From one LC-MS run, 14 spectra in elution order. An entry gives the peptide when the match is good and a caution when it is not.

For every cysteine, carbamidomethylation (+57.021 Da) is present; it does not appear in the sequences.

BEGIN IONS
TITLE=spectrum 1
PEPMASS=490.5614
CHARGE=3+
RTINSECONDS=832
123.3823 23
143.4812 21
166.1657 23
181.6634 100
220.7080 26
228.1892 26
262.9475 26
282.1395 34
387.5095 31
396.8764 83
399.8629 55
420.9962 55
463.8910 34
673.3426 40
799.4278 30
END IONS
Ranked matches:
* HRPGDM[Oxidation]SGGQQQR (tentative)
Measured neutral mass: 1468.662 Da
Annotated peaks: 282.1395 = b5++; 673.3426 = y6+

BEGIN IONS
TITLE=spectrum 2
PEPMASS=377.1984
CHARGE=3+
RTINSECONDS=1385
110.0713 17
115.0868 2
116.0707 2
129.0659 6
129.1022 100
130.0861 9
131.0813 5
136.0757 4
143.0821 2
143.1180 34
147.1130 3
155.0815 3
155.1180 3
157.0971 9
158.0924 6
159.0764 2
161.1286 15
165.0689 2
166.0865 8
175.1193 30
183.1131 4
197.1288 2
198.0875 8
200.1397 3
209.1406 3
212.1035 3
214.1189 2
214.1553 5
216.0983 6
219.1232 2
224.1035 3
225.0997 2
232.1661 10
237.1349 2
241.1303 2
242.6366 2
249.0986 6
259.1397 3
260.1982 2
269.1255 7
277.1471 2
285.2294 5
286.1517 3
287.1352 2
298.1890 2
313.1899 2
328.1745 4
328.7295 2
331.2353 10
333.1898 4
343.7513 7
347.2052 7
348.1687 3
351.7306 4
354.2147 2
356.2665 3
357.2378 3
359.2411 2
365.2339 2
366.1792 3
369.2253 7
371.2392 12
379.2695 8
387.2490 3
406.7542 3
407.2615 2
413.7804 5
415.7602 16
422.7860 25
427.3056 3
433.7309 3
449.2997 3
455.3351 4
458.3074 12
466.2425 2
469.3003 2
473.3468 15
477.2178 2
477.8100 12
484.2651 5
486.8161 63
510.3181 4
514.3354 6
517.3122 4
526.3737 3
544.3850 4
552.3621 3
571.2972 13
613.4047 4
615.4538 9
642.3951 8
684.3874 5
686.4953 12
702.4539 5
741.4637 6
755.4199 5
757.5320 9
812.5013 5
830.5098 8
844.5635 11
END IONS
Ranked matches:
* VM[Oxidation]QALSHTAR (fairly confident)
Mods: oxidation on M2 | Explained intensity: 14% | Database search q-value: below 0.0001 | Measured neutral mass: 1128.573 Da
Annotated peaks: 110.0713 = immonium H; 158.0924 = y1-NH3+; 175.1193 = y1+; 183.1131 = b2-CH4SO+; 242.6366 = y4++; 277.1471 = y5-H2O++; 286.1517 = y5++; 347.2052 = y3+; 433.7309 = y8-NH3++; 484.2651 = y4+; 571.2972 = y5+; 684.3874 = y6+; 755.4199 = y7+

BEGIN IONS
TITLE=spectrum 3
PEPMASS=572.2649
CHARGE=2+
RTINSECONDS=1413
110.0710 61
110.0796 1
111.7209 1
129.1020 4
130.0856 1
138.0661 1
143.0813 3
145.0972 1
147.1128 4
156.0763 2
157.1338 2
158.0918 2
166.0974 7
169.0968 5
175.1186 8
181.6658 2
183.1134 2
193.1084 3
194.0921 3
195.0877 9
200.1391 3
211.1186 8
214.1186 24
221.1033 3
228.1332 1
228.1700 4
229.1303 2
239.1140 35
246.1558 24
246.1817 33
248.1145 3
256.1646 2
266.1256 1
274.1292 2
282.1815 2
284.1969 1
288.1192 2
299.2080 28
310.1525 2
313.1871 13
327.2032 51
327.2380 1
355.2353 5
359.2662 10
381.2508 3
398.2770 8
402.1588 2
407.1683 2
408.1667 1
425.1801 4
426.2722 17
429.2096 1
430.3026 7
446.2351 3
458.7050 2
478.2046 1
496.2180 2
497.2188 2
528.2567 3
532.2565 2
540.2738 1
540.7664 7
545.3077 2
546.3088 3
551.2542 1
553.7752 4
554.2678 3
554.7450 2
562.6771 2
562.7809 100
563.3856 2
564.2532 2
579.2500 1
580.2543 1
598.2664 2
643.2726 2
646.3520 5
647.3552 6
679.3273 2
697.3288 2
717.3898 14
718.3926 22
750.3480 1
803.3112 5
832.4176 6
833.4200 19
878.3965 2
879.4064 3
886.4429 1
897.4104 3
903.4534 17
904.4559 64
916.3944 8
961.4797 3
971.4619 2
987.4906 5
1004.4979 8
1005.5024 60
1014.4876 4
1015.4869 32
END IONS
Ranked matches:
* QVLCDSHER (fairly confident)
Mods: only the fixed ones | Explained intensity: 11% | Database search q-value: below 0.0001 | Measured neutral mass: 1142.515 Da
Annotated peaks: 110.0710 = immonium H; 158.0918 = y1-NH3+; 175.1186 = y1+; 200.1391 = a2+; 228.1332 = b2+; 402.1588 = y6++; 458.7050 = y7++; 528.2567 = y4+; 598.2664 = b5-H2O+; 643.2726 = y5+; 803.3112 = y6+; 916.3944 = y7+
Likely interfering peptide: HTADATVAEAR, charge 2, m/z 571.28; its peaks: 239.1140 = b2+; 246.1558 = y2+; 310.1525 = b3+; 425.1801 = b4+; 446.2351 = y4+; 496.2180 = b5+; 545.3077 = y5+; 646.3520 = y6+; 717.3898 = y7+; 832.4176 = y8+; 903.4534 = y9+; 1004.4979 = y10+

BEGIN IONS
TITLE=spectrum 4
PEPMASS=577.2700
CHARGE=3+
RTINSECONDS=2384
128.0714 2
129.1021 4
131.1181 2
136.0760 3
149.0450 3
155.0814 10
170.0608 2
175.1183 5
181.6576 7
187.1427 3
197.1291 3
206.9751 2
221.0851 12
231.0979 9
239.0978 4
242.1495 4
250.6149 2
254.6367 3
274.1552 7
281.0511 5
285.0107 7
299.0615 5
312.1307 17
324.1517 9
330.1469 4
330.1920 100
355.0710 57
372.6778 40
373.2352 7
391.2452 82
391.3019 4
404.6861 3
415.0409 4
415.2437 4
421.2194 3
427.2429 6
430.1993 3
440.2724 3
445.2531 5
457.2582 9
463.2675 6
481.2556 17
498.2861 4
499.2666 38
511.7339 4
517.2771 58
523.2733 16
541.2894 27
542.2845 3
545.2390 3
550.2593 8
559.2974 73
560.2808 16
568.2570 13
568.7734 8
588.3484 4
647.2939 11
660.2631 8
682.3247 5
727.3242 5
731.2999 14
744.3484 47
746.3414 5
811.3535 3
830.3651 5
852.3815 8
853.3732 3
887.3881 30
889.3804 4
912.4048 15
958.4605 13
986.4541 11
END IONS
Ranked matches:
* SRADDDAVGVPPTCGGR (confident)
Mods: only the fixed ones | Explained intensity: 22% | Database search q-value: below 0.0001 | Measured neutral mass: 1728.788 Da
Annotated peaks: 175.1183 = y1+; 324.1517 = y6++; 372.6778 = y7++; 430.1993 = b4+; 545.2390 = b5+; 647.2939 = y6+; 660.2631 = b6+; 727.3242 = y7-NH3+; 731.2999 = b7+; 744.3484 = y7+; 830.3651 = b8+; 887.3881 = b9+; 958.4605 = a10+; 986.4541 = b10+

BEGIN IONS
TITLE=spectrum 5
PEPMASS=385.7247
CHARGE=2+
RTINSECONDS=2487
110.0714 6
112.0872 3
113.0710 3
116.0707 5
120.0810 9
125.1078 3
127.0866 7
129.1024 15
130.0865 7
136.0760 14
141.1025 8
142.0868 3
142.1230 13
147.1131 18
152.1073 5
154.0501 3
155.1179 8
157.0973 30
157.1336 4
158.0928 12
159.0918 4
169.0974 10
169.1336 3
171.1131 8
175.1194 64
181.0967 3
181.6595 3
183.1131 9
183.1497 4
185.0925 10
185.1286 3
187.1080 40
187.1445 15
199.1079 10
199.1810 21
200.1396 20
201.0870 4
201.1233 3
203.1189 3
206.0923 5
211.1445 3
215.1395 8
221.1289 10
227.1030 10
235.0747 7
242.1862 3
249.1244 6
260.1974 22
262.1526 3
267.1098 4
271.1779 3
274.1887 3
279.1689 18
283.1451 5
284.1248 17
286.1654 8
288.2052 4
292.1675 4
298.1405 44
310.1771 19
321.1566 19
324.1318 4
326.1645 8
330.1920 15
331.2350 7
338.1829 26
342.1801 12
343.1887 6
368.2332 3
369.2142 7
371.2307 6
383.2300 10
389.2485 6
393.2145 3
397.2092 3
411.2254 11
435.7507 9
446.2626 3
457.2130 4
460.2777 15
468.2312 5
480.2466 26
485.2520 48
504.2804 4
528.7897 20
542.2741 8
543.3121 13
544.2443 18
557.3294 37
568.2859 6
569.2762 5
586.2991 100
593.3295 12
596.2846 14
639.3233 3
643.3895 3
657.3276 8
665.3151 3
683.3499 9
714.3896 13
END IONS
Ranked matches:
* NIPADIK (fairly confident)
Mods: none | Explained intensity: 9% | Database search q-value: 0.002 | Measured neutral mass: 769.435 Da
Annotated peaks: 129.1024 = y1-H2O+; 130.0865 = y1-NH3+; 147.1131 = y1+; 200.1396 = a2+; 242.1862 = y2-H2O+; 260.1974 = y2+; 446.2626 = y4+; 543.3121 = y5+

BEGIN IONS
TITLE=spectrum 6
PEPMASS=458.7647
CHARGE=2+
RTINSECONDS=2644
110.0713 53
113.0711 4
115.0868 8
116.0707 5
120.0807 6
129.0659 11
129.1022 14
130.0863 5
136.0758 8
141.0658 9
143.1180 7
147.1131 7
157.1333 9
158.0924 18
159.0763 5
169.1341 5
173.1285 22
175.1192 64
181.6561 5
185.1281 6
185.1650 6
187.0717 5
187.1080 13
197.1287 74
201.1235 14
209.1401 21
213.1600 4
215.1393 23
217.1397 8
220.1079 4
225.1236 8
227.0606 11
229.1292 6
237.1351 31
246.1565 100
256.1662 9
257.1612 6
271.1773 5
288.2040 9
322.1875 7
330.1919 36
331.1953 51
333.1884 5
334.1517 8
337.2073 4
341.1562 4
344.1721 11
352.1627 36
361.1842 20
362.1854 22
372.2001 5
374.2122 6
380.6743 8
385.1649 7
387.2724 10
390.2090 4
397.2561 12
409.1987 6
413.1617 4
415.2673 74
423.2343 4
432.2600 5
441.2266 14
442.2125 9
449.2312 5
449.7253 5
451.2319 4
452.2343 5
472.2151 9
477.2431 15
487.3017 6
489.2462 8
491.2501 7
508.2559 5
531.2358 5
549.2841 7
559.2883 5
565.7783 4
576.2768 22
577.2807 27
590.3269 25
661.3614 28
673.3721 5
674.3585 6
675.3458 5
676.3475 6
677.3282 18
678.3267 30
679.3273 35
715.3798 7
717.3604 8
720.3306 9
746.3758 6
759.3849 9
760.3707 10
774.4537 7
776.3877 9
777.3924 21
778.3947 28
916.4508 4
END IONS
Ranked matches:
* AALALSNRT (fairly confident)
Mods: none | Explained intensity: 7% | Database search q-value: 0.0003 | Measured neutral mass: 915.515 Da
Annotated peaks: 115.0868 = a2+; 256.1662 = b3+; 372.2001 = y3-H2O+; 390.2090 = y3+; 477.2431 = y4+; 590.3269 = y5+; 661.3614 = y6+; 774.4537 = y7+
Likely interfering peptide: ELDVHVTSQDAR, charge 3, m/z 457.23; its peaks: 175.1192 = y1+; 246.1565 = y2+; 361.1842 = y3+; 489.2462 = y4+; 576.2768 = y5+; 776.3877 = y7+

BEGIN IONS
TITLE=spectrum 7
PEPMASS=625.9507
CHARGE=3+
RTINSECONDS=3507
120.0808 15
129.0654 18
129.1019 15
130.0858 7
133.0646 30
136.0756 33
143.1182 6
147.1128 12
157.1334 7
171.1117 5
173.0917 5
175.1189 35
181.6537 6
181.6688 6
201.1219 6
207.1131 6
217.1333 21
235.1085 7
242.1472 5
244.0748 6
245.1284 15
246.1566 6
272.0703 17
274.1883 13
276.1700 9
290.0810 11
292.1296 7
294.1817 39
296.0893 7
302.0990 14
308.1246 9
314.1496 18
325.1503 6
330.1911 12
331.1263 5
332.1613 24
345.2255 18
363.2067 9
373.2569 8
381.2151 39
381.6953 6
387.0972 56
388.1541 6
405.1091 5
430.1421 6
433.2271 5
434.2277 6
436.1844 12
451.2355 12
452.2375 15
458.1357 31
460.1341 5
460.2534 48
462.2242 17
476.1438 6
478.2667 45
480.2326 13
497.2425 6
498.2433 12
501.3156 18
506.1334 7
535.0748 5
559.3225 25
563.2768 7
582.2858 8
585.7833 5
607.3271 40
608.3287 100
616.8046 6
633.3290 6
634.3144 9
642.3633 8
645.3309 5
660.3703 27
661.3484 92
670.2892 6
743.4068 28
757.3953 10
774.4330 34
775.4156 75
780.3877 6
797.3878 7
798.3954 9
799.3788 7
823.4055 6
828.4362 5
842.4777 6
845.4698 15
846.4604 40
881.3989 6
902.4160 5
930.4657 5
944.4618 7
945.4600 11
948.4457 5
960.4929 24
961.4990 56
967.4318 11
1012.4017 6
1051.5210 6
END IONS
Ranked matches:
* SGYQYASGDTADTVDVAR (confident)
Mods: none | Explained intensity: 14% | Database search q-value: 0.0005 | Measured neutral mass: 1874.830 Da
Annotated peaks: 136.0756 = immonium Y; 175.1189 = y1+; 246.1566 = y2+; 308.1246 = b3+; 345.2255 = y3+; 436.1844 = b4+; 460.2534 = y4+; 559.3225 = y5+; 642.3633 = y6-H2O+; 660.3703 = y6+; 670.2892 = b6+; 1012.4017 = b10-H2O+

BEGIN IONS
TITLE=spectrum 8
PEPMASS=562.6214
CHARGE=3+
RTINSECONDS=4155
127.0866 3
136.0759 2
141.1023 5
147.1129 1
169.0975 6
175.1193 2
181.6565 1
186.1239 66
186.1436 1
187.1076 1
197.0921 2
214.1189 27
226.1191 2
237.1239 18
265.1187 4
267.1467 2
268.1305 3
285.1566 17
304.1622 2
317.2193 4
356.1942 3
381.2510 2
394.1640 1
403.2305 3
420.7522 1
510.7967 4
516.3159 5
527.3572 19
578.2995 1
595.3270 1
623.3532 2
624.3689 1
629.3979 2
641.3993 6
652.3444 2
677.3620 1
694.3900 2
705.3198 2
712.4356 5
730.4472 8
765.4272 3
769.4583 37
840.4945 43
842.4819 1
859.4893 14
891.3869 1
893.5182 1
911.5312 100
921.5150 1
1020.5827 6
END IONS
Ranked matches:
* QAAVAVAALDAGATGDER (tentative)
Measured neutral mass: 1684.842 Da
Annotated peaks: 175.1193 = y1+; 304.1622 = y2+; 705.3198 = y7+; 891.3869 = y9+
Likely interfering peptide: TYETILVER, charge 2, m/z 562.30; its peaks: 265.1187 = b2+; 394.1640 = b3+; 403.2305 = y3+; 516.3159 = y4+; 629.3979 = y5+; 730.4472 = y6+; 859.4893 = y7+

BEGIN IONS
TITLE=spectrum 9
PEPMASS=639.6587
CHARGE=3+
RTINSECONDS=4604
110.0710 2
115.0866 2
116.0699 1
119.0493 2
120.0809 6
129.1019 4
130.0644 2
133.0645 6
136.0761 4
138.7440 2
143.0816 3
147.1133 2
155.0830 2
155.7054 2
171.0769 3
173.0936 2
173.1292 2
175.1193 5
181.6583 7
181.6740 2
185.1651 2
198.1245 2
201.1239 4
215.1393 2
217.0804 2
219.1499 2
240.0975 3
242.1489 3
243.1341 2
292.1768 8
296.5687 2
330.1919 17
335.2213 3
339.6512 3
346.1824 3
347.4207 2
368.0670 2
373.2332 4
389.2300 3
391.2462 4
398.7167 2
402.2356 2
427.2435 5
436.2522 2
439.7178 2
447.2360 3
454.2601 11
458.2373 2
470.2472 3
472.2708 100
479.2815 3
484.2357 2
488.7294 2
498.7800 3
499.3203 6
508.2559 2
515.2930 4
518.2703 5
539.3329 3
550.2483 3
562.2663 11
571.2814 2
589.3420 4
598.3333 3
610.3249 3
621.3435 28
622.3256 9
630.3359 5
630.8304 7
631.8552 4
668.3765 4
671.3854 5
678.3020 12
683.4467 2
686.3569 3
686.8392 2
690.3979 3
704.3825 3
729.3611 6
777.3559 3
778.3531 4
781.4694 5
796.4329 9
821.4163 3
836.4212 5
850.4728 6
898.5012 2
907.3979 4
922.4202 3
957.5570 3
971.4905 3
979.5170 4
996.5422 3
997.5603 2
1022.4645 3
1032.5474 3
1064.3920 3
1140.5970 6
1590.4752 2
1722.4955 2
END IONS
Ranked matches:
* RPLQVSDVTSGVCATGGGR (fairly confident)
Mods: only the fixed ones | Explained intensity: 13% | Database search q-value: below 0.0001 | Measured neutral mass: 1915.954 Da
Annotated peaks: 175.1193 = y1+; 339.6512 = y7++; 346.1824 = y4+; 398.7167 = b7++; 447.2360 = y5+; 498.7800 = b9++; 518.2703 = y6+; 678.3020 = y7+; 777.3559 = y8+; 796.4329 = b7+; 979.5170 = b9-NH3+; 996.5422 = b9+; 1022.4645 = y11+; 1140.5970 = b11+

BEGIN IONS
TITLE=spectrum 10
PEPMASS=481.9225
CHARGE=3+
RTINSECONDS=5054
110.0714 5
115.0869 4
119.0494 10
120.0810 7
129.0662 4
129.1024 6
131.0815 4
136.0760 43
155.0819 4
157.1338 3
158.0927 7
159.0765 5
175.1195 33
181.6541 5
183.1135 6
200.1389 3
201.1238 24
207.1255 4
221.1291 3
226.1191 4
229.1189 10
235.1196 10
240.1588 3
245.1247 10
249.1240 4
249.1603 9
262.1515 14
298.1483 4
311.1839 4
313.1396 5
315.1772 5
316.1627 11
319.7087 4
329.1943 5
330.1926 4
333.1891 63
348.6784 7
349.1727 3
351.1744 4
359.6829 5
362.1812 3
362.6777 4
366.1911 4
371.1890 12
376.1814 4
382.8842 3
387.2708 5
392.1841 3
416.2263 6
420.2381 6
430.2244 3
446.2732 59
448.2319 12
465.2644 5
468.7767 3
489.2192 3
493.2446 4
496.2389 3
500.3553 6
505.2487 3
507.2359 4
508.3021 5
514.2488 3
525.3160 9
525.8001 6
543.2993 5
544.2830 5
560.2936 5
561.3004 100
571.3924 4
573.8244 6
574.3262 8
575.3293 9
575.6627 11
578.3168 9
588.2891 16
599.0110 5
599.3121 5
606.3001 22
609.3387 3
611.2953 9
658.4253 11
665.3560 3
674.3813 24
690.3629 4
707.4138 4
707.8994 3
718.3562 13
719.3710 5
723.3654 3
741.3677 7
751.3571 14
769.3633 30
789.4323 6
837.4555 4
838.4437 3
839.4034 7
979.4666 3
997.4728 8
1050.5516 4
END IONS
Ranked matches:
* GTPHGGVYLDIASR as its M+1 isotope (fairly confident)
Mods: none | Explained intensity: 62% | Measured neutral mass: 1442.746 Da (M+1 peak)
Annotated peaks: 110.0714 = immonium H; 131.0815 = a2+; 136.0760 = immonium Y; 158.0927 = y1-NH3+; 159.0765 = b2+; 175.1195 = y1+; 201.1238 = internal LD-CO; 207.1255 = internal PH-CO; 229.1189 = internal LD; 235.1196 = internal PH; 245.1247 = y2-NH3+; 262.1515 = y2+; 315.1772 = y3-H2O+; 316.1627 = y3-NH3+; 333.1891 = y3+; 376.1814 = b8-H2O++; 392.1841 = internal YLD; 446.2732 = y4+; 448.2319 = internal PHGGV; 489.2192 = b6-H2O+; 507.2359 = b6+; 561.3004 = y5+; 588.2891 = b7-H2O+; 606.3001 = b7+; 611.2953 = internal PHGGVY; 674.3813 = y6+; 741.3677 = a8+; 751.3571 = b8-H2O+; 769.3633 = b8+; 837.4555 = y7+; 979.4666 = b10-H2O+; 997.4728 = b10+; 1050.5516 = y10+

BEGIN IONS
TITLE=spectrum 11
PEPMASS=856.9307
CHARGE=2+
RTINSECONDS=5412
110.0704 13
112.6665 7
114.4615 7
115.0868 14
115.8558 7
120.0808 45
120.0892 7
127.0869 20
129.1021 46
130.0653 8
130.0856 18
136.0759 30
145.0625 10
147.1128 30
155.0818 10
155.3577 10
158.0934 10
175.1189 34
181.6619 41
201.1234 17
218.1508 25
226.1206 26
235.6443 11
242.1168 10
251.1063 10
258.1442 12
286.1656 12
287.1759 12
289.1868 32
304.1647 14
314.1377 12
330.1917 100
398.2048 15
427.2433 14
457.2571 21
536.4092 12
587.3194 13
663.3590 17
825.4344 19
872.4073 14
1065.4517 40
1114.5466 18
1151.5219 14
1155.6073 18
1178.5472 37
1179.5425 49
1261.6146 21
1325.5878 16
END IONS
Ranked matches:
* RLTSM[Oxidation]SEDELFVAAK (fairly confident)
Mods: oxidation on M5 | Explained intensity: 37% | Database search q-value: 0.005 | Measured neutral mass: 1711.847 Da
Annotated peaks: 120.0808 = immonium F; 129.1021 = y1-H2O+; 130.0856 = y1-NH3+; 147.1128 = y1+; 201.1234 = y2-NH3+; 218.1508 = y2+; 289.1868 = y3+; 872.4073 = b8-CH4SO+; 1065.4517 = b9+; 1178.5472 = b10+; 1179.5425 = b10+ isotope; 1325.5878 = b11+

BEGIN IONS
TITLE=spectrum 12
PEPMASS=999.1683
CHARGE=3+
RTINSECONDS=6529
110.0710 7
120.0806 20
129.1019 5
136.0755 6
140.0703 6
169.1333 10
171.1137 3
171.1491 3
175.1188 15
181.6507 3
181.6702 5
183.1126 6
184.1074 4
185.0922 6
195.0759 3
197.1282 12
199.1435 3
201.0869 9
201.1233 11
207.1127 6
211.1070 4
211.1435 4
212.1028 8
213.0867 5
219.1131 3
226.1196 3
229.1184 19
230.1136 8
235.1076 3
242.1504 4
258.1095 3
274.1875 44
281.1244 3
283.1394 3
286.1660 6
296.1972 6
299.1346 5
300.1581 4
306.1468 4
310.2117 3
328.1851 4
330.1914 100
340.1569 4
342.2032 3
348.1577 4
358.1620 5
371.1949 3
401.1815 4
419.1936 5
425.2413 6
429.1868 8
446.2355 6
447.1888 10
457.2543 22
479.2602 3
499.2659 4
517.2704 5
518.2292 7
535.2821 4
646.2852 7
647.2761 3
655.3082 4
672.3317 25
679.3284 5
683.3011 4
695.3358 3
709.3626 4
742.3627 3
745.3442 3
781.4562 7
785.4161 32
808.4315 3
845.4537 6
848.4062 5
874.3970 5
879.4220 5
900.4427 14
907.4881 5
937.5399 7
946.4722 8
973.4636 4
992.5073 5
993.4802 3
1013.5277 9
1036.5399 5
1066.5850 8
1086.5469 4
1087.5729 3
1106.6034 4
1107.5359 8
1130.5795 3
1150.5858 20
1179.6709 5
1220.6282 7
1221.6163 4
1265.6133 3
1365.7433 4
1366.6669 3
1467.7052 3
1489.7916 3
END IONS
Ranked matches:
* QTSFAEVEVLPVVETTDHIDIPEGDVR (confident)
Mods: none | Explained intensity: 43% | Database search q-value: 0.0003 | Measured neutral mass: 2994.483 Da
Annotated peaks: 110.0710 = immonium H; 120.0806 = immonium F; 175.1188 = y1+; 212.1028 = b2-H2O+; 213.0867 = b2-NH3+; 230.1136 = b2+; 274.1875 = y2+; 296.1972 = internal PVV; 299.1346 = b3-H2O+; 300.1581 = internal AEV; 306.1468 = internal SFA; 310.2117 = internal VLP; 328.1851 = internal VEV; 342.2032 = internal EVL; 348.1577 = internal FAE; 358.1620 = internal EVE; 425.2413 = internal PVVE; 446.2355 = y4+; 447.1888 = b4-NH3+; 479.2602 = internal HIDI; 518.2292 = b5-NH3+; 646.2852 = b6-H2O+; 655.3082 = y6-NH3+; 672.3317 = y6+; 785.4161 = y7+; 848.4062 = y15++; 874.3970 = b8-H2O+; 900.4427 = y8+; 946.4722 = y17++; 973.4636 = b9-H2O+; 1013.5277 = y9+; 1086.5469 = b10-H2O+; 1150.5858 = y10+; 1265.6133 = y11+; 1366.6669 = y12+; 1467.7052 = y13+

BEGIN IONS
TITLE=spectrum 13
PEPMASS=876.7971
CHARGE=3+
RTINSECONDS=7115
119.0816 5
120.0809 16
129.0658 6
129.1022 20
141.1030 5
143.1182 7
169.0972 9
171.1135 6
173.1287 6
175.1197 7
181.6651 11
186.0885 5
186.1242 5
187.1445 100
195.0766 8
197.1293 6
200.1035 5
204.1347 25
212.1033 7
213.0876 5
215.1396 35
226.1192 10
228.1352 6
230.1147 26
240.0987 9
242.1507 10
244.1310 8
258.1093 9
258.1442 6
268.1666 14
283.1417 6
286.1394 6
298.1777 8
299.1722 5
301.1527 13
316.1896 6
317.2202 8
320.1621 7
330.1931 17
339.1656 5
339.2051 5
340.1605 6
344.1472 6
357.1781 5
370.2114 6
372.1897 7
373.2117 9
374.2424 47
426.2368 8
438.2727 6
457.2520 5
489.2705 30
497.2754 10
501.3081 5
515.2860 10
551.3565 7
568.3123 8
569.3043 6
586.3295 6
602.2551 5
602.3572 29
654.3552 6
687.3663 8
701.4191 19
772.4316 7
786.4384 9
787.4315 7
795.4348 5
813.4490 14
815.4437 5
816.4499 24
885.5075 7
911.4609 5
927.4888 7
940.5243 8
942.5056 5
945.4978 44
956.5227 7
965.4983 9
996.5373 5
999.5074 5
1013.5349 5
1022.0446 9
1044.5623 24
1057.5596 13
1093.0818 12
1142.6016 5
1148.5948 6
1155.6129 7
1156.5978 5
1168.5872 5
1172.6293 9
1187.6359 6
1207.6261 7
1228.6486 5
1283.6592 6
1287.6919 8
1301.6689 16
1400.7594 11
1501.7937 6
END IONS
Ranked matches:
* TLTQAALNADKTVEQVEDVLDGLGK (confident)
Mods: none | Explained intensity: 73% | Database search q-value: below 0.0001 | Measured neutral mass: 2627.369 Da
Annotated peaks: 129.1022 = y1-H2O+; 143.1182 = internal GL-CO; 171.1135 = internal GL; 186.0885 = internal NA; 186.1242 = y2-H2O+; 187.1445 = a2+; 197.1293 = b2-H2O+; 200.1035 = internal QA; 204.1347 = y2+; 212.1033 = internal TQ-H2O; 215.1396 = b2+; 228.1352 = internal LN; 230.1147 = internal TQ; 240.0987 = internal EQ-H2O; 244.1310 = internal DK; 258.1093 = internal EQ; 283.1417 = internal TQA-H2O; 286.1394 = internal LDG; 298.1777 = b3-H2O+; 299.1722 = internal ALN; 301.1527 = internal TQA; 316.1896 = b3+; 317.2202 = y3+; 339.1656 = internal VEQ-H2O; 344.1472 = internal VED; 357.1781 = internal VEQ; 370.2114 = internal AALN; 372.1897 = internal TQAA; 374.2424 = y4+; 426.2368 = b4-H2O+; 489.2705 = y5+; 497.2754 = b5-H2O+; 515.2860 = b5+; 568.3123 = b6-H2O+; 569.3043 = b6-NH3+; 586.3295 = b6+; 602.3572 = y6+; 701.4191 = y7+; 795.4348 = b8-H2O+; 813.4490 = b8+; 815.4437 = y15++; 816.4499 = y8+; 927.4888 = y9-H2O+; 945.4978 = y9+; 965.4983 = y18++; 999.5074 = b10+; 1013.5349 = y19-NH3++; 1022.0446 = y19++; 1044.5623 = y10+; 1057.5596 = y20++; 1093.0818 = y21++; 1148.5948 = y22-NH3++; 1155.6129 = y11-NH3+; 1156.5978 = b22++; 1172.6293 = y11+; 1207.6261 = y23++; 1228.6486 = b12+; 1283.6592 = y12-H2O+; 1301.6689 = y12+; 1400.7594 = y13+; 1501.7937 = y14+

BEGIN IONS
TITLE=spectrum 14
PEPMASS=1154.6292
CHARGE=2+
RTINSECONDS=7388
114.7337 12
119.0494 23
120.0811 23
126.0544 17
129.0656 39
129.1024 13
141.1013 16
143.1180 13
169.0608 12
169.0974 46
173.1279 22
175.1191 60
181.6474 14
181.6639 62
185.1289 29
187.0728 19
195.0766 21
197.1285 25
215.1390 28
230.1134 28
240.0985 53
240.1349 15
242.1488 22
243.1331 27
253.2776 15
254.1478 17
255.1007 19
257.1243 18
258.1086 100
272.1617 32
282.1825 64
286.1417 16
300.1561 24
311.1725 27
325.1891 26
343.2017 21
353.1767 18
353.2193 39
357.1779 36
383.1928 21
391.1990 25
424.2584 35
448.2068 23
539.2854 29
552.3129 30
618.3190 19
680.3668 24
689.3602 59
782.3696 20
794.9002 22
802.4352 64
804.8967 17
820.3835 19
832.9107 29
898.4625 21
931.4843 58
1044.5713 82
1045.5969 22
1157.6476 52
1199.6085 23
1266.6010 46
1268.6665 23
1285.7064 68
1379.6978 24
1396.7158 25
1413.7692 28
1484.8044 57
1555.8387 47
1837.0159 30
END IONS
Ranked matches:
* AGELTPALAAQQILEIANLTDR (confident)
Mods: none | Explained intensity: 60% | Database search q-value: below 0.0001 | Measured neutral mass: 2307.244 Da
Annotated peaks: 129.0656 = b2+; 141.1013 = internal PA-CO; 169.0608 = internal GE-H2O; 169.0974 = internal PA; 175.1191 = y1+; 185.1289 = internal AL; 187.0728 = internal GE; 197.1285 = internal LT-H2O; 215.1390 = internal LT; 230.1134 = a3+; 240.0985 = b3-H2O+; 242.1488 = internal QI; 243.1331 = internal EL; 257.1243 = internal QQ; 258.1086 = b3+; 282.1825 = internal PAL; 300.1561 = internal GEL; 353.1767 = b4-H2O+; 353.2193 = internal PALA; 424.2584 = internal PALAA; 552.3129 = internal PALAAQ; 618.3190 = y5+; 689.3602 = y6+; 802.4352 = y7+; 931.4843 = y8+; 1044.5713 = y9+; 1157.6476 = y10+; 1285.7064 = y11+; 1413.7692 = y12+; 1484.8044 = y13+; 1555.8387 = y14+; 1837.0159 = y17+

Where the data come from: The material is from Mycobacterium tuberculosis H37Rv. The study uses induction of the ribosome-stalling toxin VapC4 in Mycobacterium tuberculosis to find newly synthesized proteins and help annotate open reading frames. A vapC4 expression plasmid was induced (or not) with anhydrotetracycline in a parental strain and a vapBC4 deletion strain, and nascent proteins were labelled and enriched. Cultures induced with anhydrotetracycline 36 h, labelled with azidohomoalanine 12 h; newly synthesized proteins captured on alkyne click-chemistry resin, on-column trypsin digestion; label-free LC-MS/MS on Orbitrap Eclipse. Protease used: trypsin. Data were collected on Orbitrap Eclipse.